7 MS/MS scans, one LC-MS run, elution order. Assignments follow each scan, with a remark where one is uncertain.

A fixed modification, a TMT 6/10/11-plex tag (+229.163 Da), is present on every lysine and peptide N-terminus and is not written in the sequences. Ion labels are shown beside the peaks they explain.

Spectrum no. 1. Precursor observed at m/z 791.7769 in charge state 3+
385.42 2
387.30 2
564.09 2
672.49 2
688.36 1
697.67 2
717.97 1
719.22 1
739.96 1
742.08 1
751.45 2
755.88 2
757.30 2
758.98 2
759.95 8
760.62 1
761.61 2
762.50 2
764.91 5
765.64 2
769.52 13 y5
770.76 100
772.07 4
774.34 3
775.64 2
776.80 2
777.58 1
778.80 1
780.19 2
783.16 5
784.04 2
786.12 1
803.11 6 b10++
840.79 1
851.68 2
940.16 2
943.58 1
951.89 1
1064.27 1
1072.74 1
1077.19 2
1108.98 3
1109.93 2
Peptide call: EEAEAM[+15.9949]NNLKPPQAK (90%)
Intensity explained: 9%
Protein match: Ashwin (C2orf49, Q9BVC5)
Species: Homo sapiens
Precursor neutral mass: 2372.309 Da

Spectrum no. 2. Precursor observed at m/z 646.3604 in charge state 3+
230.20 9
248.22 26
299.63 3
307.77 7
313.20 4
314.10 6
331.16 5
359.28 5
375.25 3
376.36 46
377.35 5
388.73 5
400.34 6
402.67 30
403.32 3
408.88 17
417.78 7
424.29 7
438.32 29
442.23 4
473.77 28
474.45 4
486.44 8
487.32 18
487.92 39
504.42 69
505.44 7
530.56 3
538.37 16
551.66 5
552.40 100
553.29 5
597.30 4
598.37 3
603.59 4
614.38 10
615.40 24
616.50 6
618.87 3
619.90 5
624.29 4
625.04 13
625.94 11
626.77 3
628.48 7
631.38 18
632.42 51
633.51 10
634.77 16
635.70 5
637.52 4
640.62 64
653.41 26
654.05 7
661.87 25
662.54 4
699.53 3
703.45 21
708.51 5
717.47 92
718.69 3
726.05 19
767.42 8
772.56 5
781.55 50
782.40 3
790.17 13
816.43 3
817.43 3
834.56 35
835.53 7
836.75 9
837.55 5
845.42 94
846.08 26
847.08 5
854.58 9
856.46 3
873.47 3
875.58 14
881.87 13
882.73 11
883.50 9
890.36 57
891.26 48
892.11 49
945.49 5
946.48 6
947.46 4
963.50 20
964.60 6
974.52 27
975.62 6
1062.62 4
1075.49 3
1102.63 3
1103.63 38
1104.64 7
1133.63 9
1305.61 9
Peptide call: unidentified
Precursor neutral mass: 1936.059 Da

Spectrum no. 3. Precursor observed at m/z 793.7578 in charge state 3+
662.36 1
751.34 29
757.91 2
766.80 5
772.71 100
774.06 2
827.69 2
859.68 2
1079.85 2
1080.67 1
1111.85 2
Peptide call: DM[+15.9949]TM[+15.9949]FVTASKDNTAK (60%) or something else (40%)
Precursor neutral mass: 2378.252 Da

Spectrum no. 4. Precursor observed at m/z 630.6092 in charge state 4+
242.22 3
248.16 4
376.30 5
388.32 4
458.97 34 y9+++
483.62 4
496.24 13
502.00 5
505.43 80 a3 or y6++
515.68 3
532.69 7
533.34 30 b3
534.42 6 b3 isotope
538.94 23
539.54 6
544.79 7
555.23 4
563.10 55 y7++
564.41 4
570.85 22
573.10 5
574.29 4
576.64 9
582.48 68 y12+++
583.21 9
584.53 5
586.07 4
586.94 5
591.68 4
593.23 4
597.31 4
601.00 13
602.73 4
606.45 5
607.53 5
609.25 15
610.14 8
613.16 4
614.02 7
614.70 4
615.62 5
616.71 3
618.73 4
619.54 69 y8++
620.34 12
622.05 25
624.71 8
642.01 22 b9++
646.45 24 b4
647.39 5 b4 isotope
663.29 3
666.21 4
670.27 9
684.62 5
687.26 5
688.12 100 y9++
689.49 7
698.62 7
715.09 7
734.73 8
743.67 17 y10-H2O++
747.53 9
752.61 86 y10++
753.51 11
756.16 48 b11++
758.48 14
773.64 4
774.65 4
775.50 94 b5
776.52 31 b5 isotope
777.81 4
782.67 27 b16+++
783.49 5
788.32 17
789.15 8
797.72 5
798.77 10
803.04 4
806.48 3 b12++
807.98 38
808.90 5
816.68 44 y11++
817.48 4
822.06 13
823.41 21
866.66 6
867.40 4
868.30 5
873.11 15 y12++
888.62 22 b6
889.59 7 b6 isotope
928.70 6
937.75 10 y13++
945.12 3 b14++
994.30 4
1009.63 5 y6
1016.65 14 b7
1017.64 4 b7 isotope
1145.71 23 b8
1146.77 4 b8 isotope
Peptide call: FGVLELQEHLDTYNVKR (99%)
Intensity explained: 64%
Protein match: Protein furry homolog-like (FRYL, O94915)
Species: Homo sapiens
Precursor neutral mass: 2518.408 Da

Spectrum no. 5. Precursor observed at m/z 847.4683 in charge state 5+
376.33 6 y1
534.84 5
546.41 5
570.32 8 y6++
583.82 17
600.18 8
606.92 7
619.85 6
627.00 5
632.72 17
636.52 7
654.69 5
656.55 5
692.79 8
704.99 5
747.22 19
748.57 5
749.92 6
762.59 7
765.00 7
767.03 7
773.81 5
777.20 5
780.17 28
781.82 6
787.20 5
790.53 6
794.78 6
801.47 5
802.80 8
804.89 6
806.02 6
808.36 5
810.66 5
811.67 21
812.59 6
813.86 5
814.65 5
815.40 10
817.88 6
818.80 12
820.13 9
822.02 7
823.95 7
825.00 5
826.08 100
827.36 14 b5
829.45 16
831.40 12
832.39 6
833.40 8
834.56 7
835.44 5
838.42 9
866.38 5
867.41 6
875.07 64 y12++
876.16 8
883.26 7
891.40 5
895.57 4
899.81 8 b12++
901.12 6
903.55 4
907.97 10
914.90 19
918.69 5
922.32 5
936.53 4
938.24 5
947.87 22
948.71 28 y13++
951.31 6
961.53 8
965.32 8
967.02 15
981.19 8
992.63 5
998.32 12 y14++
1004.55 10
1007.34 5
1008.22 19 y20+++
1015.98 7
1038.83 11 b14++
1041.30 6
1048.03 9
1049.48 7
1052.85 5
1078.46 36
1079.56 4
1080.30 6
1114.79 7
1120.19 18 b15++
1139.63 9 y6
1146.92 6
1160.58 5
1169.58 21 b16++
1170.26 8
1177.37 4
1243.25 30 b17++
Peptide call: VQEQLGNDVVEKYDYVFPENGLVAYKDGK (99%)
Intensity explained: 24%
Protein match: Phosphomannomutase 2 (PMM2, O15305)
Species: Homo sapiens
Precursor neutral mass: 4232.305 Da

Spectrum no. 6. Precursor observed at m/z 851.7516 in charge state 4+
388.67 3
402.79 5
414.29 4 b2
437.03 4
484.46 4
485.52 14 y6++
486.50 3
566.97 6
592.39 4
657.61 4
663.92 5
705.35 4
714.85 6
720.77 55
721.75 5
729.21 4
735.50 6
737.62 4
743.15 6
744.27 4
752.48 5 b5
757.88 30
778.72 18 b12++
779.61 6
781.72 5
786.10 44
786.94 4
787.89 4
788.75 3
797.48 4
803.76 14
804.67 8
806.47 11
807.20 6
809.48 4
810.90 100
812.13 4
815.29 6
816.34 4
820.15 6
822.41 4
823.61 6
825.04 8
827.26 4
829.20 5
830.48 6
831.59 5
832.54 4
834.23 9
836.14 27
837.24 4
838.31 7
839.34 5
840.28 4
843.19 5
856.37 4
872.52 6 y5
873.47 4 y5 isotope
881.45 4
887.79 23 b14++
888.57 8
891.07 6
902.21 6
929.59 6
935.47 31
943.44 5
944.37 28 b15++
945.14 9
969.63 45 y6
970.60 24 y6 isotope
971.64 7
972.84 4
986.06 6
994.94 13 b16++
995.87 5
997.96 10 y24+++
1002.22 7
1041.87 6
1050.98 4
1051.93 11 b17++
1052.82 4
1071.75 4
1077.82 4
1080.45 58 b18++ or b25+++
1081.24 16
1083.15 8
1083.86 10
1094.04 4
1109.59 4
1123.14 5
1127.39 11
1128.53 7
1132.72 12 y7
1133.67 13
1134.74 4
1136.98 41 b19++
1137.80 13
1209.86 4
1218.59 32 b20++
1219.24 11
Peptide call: AIPQLQGYLRSVFALTNGIYPHKLVF (99%)
Intensity explained: 32%
Protein match: Large ribosomal subunit protein eL6 (RPL6, Q02878)
Species: Homo sapiens
Precursor neutral mass: 3402.977 Da

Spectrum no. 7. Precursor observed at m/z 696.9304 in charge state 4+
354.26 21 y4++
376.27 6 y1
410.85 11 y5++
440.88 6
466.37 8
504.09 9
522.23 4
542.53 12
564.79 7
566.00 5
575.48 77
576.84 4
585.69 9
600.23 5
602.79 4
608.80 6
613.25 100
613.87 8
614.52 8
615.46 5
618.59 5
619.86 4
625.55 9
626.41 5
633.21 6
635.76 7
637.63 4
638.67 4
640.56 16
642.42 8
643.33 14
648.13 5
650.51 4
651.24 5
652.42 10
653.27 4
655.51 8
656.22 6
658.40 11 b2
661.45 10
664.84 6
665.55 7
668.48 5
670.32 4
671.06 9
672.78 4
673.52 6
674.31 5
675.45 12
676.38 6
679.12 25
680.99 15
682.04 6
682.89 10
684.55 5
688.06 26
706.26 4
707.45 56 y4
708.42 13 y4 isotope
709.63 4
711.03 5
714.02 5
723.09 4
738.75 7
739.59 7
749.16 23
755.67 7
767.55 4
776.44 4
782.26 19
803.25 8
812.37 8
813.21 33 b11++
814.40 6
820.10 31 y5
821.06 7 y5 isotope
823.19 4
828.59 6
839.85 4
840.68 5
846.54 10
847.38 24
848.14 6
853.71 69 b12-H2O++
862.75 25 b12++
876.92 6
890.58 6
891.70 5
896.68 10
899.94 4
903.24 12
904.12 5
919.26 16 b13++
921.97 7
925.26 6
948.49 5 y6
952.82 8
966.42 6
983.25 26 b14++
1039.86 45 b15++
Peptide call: KALEAAQIIIDVLQLPM[+15.9949]SK (99%)
Intensity explained: 32%
Protein match: Pseudouridine-5'-phosphatase (PUDP, Q08623)
Species: Homo sapiens
Precursor neutral mass: 2783.692 Da

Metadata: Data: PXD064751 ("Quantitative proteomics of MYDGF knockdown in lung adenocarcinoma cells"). The sample under study is from Homo sapiens. The study examines which biological processes MYDGF regulates in lung cells, following its identification as a candidate regulator in EGFR wild-type lung adenocarcinoma. Cells from a normal lung fibroblast line, an EGFR wild-type and an EGFR-mutant adenocarcinoma line were treated with control or MYDGF siRNA and compared by TMT 6-plex proteomics. All six runs are strong cation exchange fractions of one pooled TMT mix. Protease used: trypsin. The mass spectrometer used was Orbitrap Fusion Lumos, with CID as the fragmentation method. Fragment tolerance: 0.5 m/z.